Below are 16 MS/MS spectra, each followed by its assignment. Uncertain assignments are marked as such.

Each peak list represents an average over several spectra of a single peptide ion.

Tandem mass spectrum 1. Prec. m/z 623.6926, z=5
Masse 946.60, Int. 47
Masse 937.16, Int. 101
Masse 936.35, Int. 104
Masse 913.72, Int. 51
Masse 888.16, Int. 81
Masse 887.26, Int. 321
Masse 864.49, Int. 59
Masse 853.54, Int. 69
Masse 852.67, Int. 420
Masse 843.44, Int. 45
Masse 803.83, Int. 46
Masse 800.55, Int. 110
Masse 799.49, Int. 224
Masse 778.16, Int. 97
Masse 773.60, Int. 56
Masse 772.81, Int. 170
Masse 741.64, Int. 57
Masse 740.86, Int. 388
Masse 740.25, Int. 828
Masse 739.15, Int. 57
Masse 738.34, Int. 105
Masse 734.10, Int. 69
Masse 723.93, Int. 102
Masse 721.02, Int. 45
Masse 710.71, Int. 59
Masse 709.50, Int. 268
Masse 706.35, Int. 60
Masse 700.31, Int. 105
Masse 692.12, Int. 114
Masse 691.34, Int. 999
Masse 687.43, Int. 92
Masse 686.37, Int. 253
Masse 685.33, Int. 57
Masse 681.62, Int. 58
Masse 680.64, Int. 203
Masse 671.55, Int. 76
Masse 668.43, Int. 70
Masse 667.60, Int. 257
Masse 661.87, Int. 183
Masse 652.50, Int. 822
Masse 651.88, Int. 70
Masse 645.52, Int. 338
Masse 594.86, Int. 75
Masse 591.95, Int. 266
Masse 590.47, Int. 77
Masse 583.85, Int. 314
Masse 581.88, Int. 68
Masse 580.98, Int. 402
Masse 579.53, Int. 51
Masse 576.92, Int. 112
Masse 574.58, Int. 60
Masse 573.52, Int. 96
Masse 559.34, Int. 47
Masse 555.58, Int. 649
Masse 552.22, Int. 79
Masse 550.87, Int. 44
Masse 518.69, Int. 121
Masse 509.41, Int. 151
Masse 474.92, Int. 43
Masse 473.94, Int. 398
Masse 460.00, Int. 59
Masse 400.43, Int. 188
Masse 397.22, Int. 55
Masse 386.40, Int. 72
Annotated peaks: y11++ (580.98) | b8++ (473.94) | y12++ (645.52) | y16++ (887.26) | b6 (686.37) | b7 (799.49) | b7++ (400.43) | y21+++ (772.81) | b9++ (509.41) | b7 iso1 (800.55) | y19+++ (700.31) | y14++ (738.34) | y17++ or y18-H3PO4++ (936.35) | y20+++ (723.93) | b10++ (573.52) | b6 iso1 (687.43) | b16-H3PO4++ (864.49) | b8 (946.60) | y15++ (803.83)
Match: KEELGELFAQVPS(+79.97)MGEEGGDADLSIEKR
ID confidence: confident
Mods: phosphorylation on S13 | Bonds covered: 10 of 27 | Residues the ladder does not order: K1-E6, V11-P12, G15-E16, G18-R28

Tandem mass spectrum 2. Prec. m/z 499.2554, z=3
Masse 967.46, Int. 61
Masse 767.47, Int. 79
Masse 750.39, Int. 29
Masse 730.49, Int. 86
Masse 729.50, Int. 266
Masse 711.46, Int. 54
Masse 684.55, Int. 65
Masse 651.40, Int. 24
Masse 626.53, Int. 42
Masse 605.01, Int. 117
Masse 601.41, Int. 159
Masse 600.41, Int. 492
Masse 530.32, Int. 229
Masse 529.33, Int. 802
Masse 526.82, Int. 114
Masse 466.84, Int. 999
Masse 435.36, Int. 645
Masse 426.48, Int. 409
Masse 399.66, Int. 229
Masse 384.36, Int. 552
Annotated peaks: parent-H3PO4+++ (466.84) | y4 (529.33) | b8-H3PO4++ (435.36) | b6++ (384.36) | y5 (600.41) | y6 (729.50) | b7-H3PO4++ (399.66) | y4 iso1 (530.32) | y5 iso1 (601.41) | b10++ (605.01) | y6 iso1 (730.49) | b6 (767.47) | y11++ (684.55) | b8 (967.46) | y6-H2O (711.46) | b6-NH3 (750.39)
Match: KKDS(+79.97)LDEALQLR
ID confidence: fairly confident
Mods: phosphorylation on S4 | Bonds covered: 5 of 11 | Residues the ladder does not order: K2-D6, L9-Q10, L11-R12

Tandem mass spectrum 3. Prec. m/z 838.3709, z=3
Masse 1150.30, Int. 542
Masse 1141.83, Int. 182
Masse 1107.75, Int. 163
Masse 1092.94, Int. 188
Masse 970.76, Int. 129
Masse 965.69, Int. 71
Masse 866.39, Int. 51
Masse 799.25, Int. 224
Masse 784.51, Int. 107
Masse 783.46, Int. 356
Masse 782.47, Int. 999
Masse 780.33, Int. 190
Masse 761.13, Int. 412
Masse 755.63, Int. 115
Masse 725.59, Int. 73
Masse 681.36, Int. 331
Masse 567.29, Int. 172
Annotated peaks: y6 (782.47) | y18++ (1150.30) | b13-H3PO4++ (761.13) | y6 iso1 (783.46) | y5 (681.36) | y17++ (1092.94) | y4 (567.29) | b9 (1107.75) | y16-H3PO4++ (970.76) | b14++ (866.39)
Match: TLNFLNKEFDS(+79.97)NDITNYNDR
ID confidence: fairly confident
Mods: phosphorylation on S11 | Bonds covered: 6 of 19 | Residues the ladder does not order: T1-L2, F4-F9, D10-I14, Y17-R20

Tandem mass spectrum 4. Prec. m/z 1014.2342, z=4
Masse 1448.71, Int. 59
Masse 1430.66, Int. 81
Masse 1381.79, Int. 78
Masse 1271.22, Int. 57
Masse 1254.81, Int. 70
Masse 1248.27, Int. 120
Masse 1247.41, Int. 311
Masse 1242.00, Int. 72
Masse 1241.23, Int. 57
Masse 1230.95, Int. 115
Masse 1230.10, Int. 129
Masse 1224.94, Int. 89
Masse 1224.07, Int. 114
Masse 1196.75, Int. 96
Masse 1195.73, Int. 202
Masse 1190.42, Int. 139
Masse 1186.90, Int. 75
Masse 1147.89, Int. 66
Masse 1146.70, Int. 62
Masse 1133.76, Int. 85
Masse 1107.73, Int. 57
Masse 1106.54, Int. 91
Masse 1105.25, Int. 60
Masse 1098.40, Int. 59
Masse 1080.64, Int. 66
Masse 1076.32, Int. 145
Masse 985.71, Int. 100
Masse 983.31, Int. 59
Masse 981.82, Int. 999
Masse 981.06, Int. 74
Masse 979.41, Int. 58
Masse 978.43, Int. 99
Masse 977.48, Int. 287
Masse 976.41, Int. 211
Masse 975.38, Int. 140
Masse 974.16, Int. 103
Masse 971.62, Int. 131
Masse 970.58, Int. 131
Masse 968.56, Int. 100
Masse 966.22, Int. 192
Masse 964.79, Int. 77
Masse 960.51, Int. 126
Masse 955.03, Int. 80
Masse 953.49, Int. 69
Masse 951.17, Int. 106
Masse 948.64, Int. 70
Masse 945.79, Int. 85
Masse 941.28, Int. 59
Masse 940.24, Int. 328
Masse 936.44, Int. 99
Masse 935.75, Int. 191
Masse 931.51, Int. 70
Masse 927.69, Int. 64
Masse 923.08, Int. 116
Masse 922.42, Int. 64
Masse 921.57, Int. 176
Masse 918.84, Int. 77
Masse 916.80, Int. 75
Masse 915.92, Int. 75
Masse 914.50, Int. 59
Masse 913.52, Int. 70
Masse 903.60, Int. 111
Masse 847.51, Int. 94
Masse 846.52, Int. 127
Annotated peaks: y20++ or b11-H3PO4 (1195.73) | b8 (966.22) | b19-H3PO4++ (1076.32) | y7 (846.52) | y15++ (903.60) | y9 (1106.54) | b17-H3PO4++ (955.03) | b22-H3PO4++ (1254.81) | b10-H3PO4 (1080.64) | y12 (1448.71) | y9 iso1 (1107.73)
Match: S(+79.97)ISNNKQNLVDNEKNNNEINNENNNIFTLEDLKK
ID confidence: tentative
Next best: SIS(+79.97)NNKQNLVDNEKNNNEINNENNNIFTLEDLKK [tentative]

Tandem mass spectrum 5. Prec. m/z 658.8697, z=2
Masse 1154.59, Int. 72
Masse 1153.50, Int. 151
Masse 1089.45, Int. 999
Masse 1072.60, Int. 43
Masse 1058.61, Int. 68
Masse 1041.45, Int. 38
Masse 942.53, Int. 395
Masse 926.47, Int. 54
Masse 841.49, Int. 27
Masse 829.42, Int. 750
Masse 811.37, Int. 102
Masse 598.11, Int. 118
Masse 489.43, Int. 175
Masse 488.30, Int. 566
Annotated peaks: y9 (1089.45) | y7 (829.42) | y4 or b4 (488.30) | y8 (942.53) | b10-NH3 (1153.50) | b7-H2O (811.37) | b10-NH3 iso1 (1154.59) | b8-NH3 (926.47) | y9-NH3 (1072.60)
Match: NIFLNNINNIK
ID confidence: fairly confident
Mods: none | Bonds covered: 3 of 10 | Residues the ladder does not order: N1-I2, N5-K11

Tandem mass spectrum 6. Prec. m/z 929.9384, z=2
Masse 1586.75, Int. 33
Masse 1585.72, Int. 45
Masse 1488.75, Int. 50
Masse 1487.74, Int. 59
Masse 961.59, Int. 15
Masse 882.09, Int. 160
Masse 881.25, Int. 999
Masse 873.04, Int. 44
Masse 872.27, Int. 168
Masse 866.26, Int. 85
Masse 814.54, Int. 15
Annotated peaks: parent-H3PO4++ (881.25) | b14-H3PO4 (1487.74) | b14-H3PO4 iso1 (1488.75) | b14 (1585.72) | y8 (961.59)
Match: IFVGNISS(+79.97)SAREEDVR
ID confidence: doubtful
Next best: IFVGNIS(+79.97)SSAREEDVR [doubtful]; IFVGNISSS(+79.97)AREEDVR [doubtful]

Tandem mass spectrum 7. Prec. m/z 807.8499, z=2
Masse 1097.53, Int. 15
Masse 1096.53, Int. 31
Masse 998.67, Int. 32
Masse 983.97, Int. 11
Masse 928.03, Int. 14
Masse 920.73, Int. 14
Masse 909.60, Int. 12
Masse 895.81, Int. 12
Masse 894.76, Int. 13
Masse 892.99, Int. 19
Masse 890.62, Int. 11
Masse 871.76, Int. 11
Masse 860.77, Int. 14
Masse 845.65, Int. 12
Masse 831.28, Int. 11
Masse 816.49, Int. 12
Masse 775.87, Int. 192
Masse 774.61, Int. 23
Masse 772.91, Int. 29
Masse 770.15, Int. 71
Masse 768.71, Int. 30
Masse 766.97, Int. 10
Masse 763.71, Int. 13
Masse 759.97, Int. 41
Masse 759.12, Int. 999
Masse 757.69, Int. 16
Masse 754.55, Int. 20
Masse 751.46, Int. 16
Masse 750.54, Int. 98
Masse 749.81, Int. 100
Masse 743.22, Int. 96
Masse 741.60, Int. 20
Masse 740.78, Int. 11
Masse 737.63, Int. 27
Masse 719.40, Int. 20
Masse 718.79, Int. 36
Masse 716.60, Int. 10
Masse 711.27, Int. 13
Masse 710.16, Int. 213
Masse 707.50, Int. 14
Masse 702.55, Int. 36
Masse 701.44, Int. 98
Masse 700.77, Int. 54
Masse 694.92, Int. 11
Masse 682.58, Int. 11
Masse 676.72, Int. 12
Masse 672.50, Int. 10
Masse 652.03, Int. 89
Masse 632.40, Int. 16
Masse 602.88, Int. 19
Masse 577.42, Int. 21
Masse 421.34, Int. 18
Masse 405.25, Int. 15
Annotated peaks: parent-H3PO4++ (759.12) | y6-H3PO4 (701.44) | y11-H3PO4++ (652.03) | y11++ (700.77) | y9-H3PO4 (998.67) | y9 (1096.53) | y9 iso1 (1097.53)
Match: ITHS(+79.97)PTVS(+79.97)QVTER
ID confidence: leaning
Next best: ITHS(+79.97)PT(+79.97)VSQVTER [doubtful]; ITHS(+79.97)PTVSQVT(+79.97)ER [doubtful]

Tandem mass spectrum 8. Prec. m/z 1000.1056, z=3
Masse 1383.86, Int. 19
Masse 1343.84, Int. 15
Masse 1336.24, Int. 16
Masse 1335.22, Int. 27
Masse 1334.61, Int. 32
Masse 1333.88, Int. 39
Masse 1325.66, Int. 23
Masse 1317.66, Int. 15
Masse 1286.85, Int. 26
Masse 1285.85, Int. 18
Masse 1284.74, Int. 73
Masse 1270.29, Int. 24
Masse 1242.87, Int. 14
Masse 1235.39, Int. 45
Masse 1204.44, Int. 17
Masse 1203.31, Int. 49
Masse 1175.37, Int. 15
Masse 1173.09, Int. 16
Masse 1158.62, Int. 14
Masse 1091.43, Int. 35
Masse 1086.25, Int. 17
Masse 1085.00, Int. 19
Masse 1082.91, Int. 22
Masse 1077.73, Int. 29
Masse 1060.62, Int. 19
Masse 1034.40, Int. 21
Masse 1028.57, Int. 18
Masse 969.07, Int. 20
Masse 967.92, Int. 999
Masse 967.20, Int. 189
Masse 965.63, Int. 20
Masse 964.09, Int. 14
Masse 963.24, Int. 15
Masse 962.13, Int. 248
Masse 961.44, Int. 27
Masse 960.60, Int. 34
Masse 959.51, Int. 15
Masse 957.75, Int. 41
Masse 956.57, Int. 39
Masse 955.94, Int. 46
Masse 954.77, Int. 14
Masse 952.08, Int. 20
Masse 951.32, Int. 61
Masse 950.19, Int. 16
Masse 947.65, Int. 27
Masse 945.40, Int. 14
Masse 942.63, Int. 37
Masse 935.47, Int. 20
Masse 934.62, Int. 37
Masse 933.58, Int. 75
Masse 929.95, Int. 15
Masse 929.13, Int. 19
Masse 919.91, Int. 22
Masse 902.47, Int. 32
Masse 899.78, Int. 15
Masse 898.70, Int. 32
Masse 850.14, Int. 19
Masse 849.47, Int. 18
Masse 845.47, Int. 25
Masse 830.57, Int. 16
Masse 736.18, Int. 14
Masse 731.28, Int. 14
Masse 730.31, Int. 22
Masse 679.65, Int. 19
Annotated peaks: parent-H3PO4+++ (967.92) | b23-H3PO4++ (1284.74) | b11 (1203.31) | y16++ (955.94) | y15++ (898.70) | y18++ (1077.73) | y23-H3PO4++ (1286.85) | b8 (845.47) | b7 (730.31) | b11 iso1 (1204.44) | b7 iso1 (731.28)
Match: RGDATNDDNEDNIINS(+79.97)NDDRLEVVSK
ID confidence: confident
Mods: phosphorylation on S16 | Bonds covered: 4 of 25 | Residues the ladder does not order: R1-D7, N9-E10, N12-K26

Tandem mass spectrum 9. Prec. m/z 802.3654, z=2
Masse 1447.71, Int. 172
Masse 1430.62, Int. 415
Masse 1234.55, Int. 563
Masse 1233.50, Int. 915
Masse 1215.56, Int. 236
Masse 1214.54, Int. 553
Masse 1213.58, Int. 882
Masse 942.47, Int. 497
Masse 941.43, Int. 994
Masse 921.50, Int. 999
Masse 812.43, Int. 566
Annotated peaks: b7 (921.50) | y7 (941.43) | y9 (1233.50) | b9 (1213.58) | y6 (812.43) | y9 iso1 (1234.55) | b9 iso1 (1214.54) | y7 iso1 (942.47)
Match: TLRYEEEYESER
ID confidence: fairly confident
Mods: none | Bonds covered: 5 of 11 | Residues the ladder does not order: T1-R3, Y4-E5, Y8-E9, S10-R12

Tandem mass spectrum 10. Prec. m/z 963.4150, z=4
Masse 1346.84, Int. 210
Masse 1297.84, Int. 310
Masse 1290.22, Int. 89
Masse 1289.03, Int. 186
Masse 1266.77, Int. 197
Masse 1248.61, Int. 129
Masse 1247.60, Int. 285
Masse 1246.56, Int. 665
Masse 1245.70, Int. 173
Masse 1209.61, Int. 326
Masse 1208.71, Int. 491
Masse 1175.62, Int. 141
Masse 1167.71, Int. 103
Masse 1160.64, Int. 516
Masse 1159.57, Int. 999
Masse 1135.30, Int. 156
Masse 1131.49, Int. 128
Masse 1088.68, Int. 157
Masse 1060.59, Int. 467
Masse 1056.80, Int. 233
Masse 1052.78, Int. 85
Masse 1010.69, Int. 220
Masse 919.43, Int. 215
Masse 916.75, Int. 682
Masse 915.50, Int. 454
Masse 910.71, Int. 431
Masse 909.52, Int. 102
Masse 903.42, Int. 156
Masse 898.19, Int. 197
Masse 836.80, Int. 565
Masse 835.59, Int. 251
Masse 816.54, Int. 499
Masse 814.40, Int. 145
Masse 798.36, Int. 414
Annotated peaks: y10 (1159.57) | y10 iso1 (1160.64) | y7 (816.54) | b9 (1060.59) | b22-H3PO4++ (1297.84) | b17-H2O++ (1010.69) | b22++ (1346.84) | y18++ (1088.68) | b7 (814.40)
Match: LNDDKDLMDFLNIKC(+57.02)SDKEDDS(+79.97)PMDESINEPK
ID confidence: tentative
Next best: LNDDKDLMDFLNIKC(+57.02)S(+79.97)DKEDDSPMDESINEPK [doubtful]

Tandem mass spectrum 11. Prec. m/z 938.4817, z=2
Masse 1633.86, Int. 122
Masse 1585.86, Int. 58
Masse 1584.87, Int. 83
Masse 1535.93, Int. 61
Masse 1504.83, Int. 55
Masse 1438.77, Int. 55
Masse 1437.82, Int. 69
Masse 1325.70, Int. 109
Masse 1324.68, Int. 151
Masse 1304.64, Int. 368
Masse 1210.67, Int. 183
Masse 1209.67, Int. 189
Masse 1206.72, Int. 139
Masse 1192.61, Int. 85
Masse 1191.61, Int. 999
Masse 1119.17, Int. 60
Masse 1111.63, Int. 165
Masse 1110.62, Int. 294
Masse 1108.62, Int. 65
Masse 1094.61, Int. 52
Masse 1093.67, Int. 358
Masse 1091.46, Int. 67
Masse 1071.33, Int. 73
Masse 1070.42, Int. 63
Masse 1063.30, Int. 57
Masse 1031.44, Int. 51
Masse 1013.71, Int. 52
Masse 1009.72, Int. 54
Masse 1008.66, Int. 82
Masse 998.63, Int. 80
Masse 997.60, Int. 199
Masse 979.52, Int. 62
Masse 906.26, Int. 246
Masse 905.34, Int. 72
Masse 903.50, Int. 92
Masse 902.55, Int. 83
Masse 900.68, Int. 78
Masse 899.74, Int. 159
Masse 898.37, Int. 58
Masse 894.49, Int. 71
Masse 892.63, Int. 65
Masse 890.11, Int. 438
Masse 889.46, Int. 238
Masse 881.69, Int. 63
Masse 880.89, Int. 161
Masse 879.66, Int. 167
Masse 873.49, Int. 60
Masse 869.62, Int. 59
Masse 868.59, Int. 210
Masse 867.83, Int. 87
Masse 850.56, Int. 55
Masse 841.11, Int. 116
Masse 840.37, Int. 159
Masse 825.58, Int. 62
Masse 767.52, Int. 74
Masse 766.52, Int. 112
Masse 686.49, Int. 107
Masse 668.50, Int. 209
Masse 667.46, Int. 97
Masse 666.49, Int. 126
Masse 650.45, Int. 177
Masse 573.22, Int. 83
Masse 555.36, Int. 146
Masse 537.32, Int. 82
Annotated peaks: y9-NH3 (1093.67) | y9 (1110.62) | y7 (868.59) | y8 (997.60) | y10 (1209.67) | b5-NH3 (650.45) | b7 (879.66) | y9 iso1 (1111.63) | y11 (1324.68) | y5 (666.49) | b6 (766.52) | y11 iso1 (1325.70) | b5 (667.46) | y13 (1584.87) | b8 (1008.66) | y8 iso1 (998.63) | y8-H2O (979.52) | y7 iso1 (869.62) | y13 iso1 (1585.86) | y7-H2O (850.56) | b8 iso1 (1009.72) | y9-NH3 iso1 (1094.61)
Match: KYFLDVLESDLMQFK
ID confidence: confident
Mods: none | Bonds covered: 7 of 14 | Residues the ladder does not order: K1-Y2, F3-L4, S9-D10, L11-K15

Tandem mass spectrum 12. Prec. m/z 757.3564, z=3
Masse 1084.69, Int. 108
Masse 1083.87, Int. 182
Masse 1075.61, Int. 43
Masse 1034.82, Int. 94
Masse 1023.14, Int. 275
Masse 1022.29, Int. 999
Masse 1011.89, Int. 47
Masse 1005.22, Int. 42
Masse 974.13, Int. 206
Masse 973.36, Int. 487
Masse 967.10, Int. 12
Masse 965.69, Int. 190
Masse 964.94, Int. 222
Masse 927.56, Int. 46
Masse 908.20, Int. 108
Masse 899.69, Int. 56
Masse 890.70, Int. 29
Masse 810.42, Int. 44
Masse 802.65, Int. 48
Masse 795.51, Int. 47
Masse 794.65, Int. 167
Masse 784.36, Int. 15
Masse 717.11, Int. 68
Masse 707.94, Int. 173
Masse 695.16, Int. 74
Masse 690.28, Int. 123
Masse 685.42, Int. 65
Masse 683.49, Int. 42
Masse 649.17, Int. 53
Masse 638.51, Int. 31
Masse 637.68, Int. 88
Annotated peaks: y17++ (1022.29) | y17-H3PO4++ (973.36) | y16++ (964.94) | y13++ (794.65) | y15++ (908.20) | y11-H3PO4++ or y16-H2O+++ (637.68) | b17++ (1011.89) | b6 (683.49) | b7 (784.36)
Match: NLNNNITDIKLS(+79.97)DDDKETK
ID confidence: tentative
Next best: NLNNNITDIKLSDDDKET(+79.97)K [doubtful]; NLNNNIT(+79.97)DIKLSDDDKETK [doubtful]

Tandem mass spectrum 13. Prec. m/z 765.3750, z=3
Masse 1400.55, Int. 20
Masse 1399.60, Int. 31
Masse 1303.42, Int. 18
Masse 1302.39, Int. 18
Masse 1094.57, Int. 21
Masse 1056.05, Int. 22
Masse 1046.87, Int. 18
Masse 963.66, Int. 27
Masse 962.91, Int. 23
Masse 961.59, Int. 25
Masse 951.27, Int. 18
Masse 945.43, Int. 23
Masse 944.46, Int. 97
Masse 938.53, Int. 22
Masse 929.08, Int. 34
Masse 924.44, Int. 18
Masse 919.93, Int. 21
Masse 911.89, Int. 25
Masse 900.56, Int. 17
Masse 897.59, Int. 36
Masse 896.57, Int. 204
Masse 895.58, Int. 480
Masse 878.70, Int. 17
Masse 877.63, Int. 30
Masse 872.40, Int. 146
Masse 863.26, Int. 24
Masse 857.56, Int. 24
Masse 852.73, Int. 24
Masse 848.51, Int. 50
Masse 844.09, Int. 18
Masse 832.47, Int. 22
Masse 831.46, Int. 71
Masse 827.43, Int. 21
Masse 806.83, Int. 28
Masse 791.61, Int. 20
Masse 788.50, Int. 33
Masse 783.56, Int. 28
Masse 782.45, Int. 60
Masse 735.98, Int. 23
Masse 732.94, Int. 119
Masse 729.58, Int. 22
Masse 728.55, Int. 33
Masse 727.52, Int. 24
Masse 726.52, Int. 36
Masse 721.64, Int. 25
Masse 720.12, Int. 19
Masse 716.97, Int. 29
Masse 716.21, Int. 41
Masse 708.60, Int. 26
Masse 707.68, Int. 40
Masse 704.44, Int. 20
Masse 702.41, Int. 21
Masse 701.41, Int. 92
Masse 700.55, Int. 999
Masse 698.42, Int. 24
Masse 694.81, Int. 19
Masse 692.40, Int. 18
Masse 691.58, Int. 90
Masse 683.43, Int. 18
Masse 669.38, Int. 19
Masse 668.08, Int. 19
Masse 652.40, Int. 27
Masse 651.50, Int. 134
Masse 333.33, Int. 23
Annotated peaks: y11++ (700.55) | b8 (895.58) | b8 iso1 (896.57) | y11-H3PO4++ or b6-H2O (651.50) | parent-H3PO4+++ (732.94) | y11-H2O++ (691.58) | b7 (782.45) | y11 (1399.60) | b7 iso1 (783.56) | y2 (333.33) | y11 iso1 (1400.55) | b6 (669.38)
Match: KTNPLDLLPPSNFS(+79.97)LDEWK
ID confidence: tentative
Next best: KTNPLDLLPPS(+79.97)NFSLDEWK [tentative]

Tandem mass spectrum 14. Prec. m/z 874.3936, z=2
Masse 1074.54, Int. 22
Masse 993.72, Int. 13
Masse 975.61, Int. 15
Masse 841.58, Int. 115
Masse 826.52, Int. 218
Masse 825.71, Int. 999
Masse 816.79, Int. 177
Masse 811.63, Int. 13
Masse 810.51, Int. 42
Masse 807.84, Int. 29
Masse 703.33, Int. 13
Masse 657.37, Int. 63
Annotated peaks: parent-H3PO4++ (825.71) | y7 (841.58) | y5 (657.37) | b9-NH3 (1074.54)
Match: NIQNNRS(+79.97)PSPYYSK
ID confidence: doubtful
Next best: NIQNNRSPS(+79.97)PYYSK [doubtful]

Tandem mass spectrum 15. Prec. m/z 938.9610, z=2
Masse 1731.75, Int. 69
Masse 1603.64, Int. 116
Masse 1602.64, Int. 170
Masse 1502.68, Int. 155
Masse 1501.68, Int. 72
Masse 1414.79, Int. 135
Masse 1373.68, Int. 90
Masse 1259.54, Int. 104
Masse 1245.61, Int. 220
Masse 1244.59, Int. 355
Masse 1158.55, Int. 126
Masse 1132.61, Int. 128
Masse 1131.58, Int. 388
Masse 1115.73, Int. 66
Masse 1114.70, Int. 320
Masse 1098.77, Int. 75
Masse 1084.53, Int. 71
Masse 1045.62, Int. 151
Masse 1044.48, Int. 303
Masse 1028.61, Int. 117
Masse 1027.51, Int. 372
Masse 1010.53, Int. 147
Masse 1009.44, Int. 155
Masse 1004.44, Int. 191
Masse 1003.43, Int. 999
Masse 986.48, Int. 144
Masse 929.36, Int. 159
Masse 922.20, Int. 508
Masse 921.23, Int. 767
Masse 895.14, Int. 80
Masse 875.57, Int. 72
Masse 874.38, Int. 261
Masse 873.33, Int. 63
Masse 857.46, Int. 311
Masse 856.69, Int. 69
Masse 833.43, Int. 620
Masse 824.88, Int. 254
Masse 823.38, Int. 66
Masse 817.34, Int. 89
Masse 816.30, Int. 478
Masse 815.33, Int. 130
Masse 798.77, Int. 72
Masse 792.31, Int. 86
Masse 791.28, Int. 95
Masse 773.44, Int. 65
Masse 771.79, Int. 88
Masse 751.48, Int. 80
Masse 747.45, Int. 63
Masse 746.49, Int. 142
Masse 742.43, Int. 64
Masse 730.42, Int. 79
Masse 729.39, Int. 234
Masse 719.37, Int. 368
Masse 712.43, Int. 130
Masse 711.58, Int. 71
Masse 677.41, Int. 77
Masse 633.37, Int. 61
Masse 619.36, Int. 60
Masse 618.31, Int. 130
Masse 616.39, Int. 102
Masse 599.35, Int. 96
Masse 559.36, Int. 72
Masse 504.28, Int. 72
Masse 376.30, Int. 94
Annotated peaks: y9 (1003.43) | y7 (833.43) | y7-NH3 or y15-H2O++ (816.30) | y10 (1131.58) | b10-NH3 (1027.51) | y6 (719.37) | y11 (1244.59) | b8-NH3 (857.46) | b10 (1044.48) | b8 (874.38) | y15++ (824.88) | b7-NH3 (729.39) | y11 iso1 (1245.61) | y9 iso1 (1004.44) | b15 (1602.64) | y8-NH3 (929.36) | b10 iso1 (1045.62) | y9-NH3 (986.48) | b7 (746.49) | y13 (1414.79) | y5 (618.31) | y7-H2O (815.33) | y10 iso1 (1132.61) | b11 (1158.55) | b10-NH3 iso1 (1028.61) | b15 iso1 (1603.64) | b12 (1259.54) | b6-NH3 (616.39) | b3 (376.30) | b13 (1373.68) | y14++ (751.48) | b7-NH3 iso1 (730.42) | b8 iso1 (875.57) | y4 (504.28) | y14 (1501.68) | y14-H2O++ (742.43) | b7 iso1 (747.45) | b6 (633.37) | y5 iso1 (619.36)
Match: NNFSGLLQGINTNNDQK
ID confidence: confident
Mods: none | Bonds covered: 11 of 16 | Residues the ladder does not order: G5-L6, G9-I10, N14-D15, Q16-K17

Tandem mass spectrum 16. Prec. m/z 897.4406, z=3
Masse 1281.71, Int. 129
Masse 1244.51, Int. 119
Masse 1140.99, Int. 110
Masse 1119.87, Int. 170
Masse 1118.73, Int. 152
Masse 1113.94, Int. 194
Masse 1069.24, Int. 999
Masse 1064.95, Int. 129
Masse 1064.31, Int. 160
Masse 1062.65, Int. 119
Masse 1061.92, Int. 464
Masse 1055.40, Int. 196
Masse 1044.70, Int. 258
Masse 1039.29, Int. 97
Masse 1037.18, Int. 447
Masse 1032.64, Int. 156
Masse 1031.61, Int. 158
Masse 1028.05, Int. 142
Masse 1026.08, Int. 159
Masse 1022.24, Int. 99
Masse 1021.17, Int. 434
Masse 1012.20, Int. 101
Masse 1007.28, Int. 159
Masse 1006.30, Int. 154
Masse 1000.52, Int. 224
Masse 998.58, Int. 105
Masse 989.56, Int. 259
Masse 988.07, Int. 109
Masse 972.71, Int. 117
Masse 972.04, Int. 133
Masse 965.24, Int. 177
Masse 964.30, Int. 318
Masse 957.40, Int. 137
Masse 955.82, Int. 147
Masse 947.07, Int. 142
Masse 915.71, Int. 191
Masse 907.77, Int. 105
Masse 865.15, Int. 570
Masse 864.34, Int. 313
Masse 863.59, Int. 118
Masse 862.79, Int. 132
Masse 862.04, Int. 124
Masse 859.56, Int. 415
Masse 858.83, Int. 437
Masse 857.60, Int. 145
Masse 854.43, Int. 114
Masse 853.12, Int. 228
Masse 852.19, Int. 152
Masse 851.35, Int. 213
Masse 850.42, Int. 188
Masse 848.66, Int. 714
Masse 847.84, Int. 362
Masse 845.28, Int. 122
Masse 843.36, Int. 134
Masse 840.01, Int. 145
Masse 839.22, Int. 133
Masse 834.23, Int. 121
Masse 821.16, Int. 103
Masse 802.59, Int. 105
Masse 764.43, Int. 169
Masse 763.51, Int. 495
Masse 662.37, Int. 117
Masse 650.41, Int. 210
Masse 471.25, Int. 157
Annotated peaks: b19-H2O++ (1069.24) | parent-H3PO4+++ (865.15) | y7 (763.51) | y19++ (1061.92) | b18++ (1021.17) | b17++ or b9-H2O (964.30) | y9 (989.56) | b15++ or b8-NH3 (851.35) | y6 (650.41) | b20++ (1113.94) | b17-H3PO4++ (915.71) | b8-H2O (850.42) | y7 iso1 (764.43) | b5-H3PO4 (471.25) | y10 (1118.73) | b18-H3PO4++ (972.04) | y11 (1281.71) | b22++ (1244.51) | b15-H3PO4++ (802.59)
Match: DKSGT(+79.97)PSDNKVSIYELLINAFNGK
ID confidence: tentative
Next best: DKS(+79.97)GTPSDNKVSIYELLINAFNGK [tentative]

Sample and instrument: The sample was obtained from Plasmodium falciparum. Ions fragmented via CID. The fragment scans are low resolution (about ±0.5 m/z).